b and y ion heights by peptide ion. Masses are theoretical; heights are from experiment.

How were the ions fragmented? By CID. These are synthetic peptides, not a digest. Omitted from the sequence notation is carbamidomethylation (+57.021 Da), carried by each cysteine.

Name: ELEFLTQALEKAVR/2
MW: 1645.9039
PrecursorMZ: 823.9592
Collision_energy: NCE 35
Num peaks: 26
243.134 2 b2
345.224 14 y3
372.177 7 b3
473.319 41 y4
508.298 5 y9²⁺
519.245 7 b4
564.840 7 y10²⁺
602.362 30 y5
632.329 7 b5
638.375 43 y11²⁺
702.896 39 y12²⁺
715.446 41 y6
733.377 5 b6
759.438 18 y13²⁺
786.483 50 y7
861.435 2 b7
914.542 55 y8
932.472 9 b8
1015.589 100 y9
1045.556 7 b9
1128.674 34 y10
1174.599 9 b10
1275.742 14 y11
1373.731 5 b12
1404.785 5 y12
1472.800 7 b13

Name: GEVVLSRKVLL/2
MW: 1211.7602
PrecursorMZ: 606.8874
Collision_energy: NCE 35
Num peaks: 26
187.071 12 b2
245.186 14 y2
286.140 53 b3
344.254 2 y3
358.245 3 y6²⁺
371.216 4 b7²⁺
385.208 31 b4
414.787 11 y7²⁺
435.264 6 b8²⁺
464.321 50 y8²⁺
472.349 10 y4
484.798 100 b9²⁺
498.292 22 b5
513.855 76 y9²⁺
541.340 69 b10²⁺
578.377 8 y10²⁺
585.324 34 b6
628.450 18 y5
715.482 70 y6
741.425 18 b7
828.567 77 y7
869.520 49 b8
927.635 31 y8
968.589 45 b9
1026.703 6 y9
1081.673 2 b10

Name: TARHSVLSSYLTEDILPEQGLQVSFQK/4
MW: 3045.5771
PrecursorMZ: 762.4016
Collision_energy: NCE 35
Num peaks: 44
422.240 12 y3
509.272 22 y4
517.785 3 y9²⁺
520.927 2 b14³⁺
551.786 4 b10²⁺
558.621 4 b15³⁺
596.316 6 b16³⁺
608.340 15 y5
628.667 1 b17³⁺
630.833 60 y11²⁺
652.353 1 b6
658.852 4 b12²⁺
671.681 1 b18³⁺
687.375 9 y12²⁺
714.367 4 b19³⁺
723.373 5 b13²⁺
733.374 7 b20³⁺
736.399 9 y6
743.917 11 y13²⁺
771.069 3 b21³⁺
780.886 12 b14²⁺
801.430 2 y14²⁺
813.755 14 b22³⁺
837.428 28 b15²⁺
846.778 10 b23³⁺
849.483 4 y7
865.952 2 y15²⁺
875.789 26 b24³⁺
893.970 100 b16²⁺
906.504 9 y8
916.475 7 y16²⁺
924.812 2 b25³⁺
942.497 1 b17²⁺
958.838 2 y25³⁺
967.498 9 b26³⁺
973.017 4 y17²⁺
1007.018 6 b18²⁺
1034.563 3 y9
1071.047 6 b19²⁺
1099.558 12 b20²⁺
1156.100 5 b21²⁺
1163.605 1 y10
1220.129 5 b22²⁺
1260.658 16 y11

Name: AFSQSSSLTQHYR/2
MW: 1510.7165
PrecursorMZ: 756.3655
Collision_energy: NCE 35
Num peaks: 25
219.113 2 b2
306.145 4 b3
338.182 26 y2
434.203 2 b4
475.241 46 y3
496.251 3 y8²⁺
521.235 6 b5
539.767 9 y9²⁺
603.300 49 y4
608.267 4 b6
647.313 100 y11²⁺
695.299 3 b7
704.347 82 y5
720.847 17 y12²⁺
808.384 4 b8
817.432 33 y6
904.464 56 y7
909.431 4 b9
991.496 73 y8
1037.490 5 b10
1078.528 84 y9
1174.549 24 b11
1206.586 10 y10
1293.618 16 y11
1337.612 17 b12

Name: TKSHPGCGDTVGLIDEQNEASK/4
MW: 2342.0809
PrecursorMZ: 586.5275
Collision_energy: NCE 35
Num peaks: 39
227.624 1 b4²⁺
234.145 5 y2
305.182 5 y3
338.667 3 y6²⁺
399.849 3 b12³⁺
403.188 3 y7²⁺
434.225 4 y4
437.543 10 b13³⁺
454.241 2 b4
460.701 14 y8²⁺
475.238 26 b14³⁺
513.580 10 b15³⁺
517.243 14 y9²⁺
521.225 3 b10²⁺
548.267 16 y5
551.294 4 b5
556.595 18 b16³⁺
570.759 10 b11²⁺
573.786 3 y10²⁺
599.269 27 b12²⁺
602.296 2 y11²⁺
637.295 3 b18³⁺
651.830 1 y12²⁺
655.812 100 b13²⁺
676.326 13 y6
680.309 14 b19³⁺
703.988 18 b20³⁺
705.320 5 y20³⁺
712.354 38 b14²⁺
732.999 16 b21³⁺
759.868 2 y14²⁺
769.867 16 b15²⁺
788.378 3 y15²⁺
805.369 11 y7
834.388 6 b16²⁺
898.418 4 b17²⁺
920.396 29 y8
955.439 1 b18²⁺
1033.480 4 y9

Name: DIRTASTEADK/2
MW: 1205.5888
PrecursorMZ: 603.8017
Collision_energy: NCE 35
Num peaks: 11
262.140 3 y2
333.177 6 y3
489.746 2 y9²⁺
546.288 100 y10²⁺
557.304 2 b5
563.267 2 y5
650.299 1 y6
822.384 3 y8
874.427 7 b8
945.464 8 b9
1060.491 8 b10

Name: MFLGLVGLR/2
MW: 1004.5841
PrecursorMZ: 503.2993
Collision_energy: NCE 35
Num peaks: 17
175.119 2 y1
279.116 44 b2
288.203 5 y2
345.224 33 y3
364.245 4 y7²⁺
392.200 24 b3
437.779 3 y8²⁺
444.293 36 y4
449.222 6 b4
557.377 10 y5
562.306 21 b5
614.398 62 y6
661.374 23 b6
718.396 4 b7
727.482 100 y7
831.480 3 b8
874.551 12 y8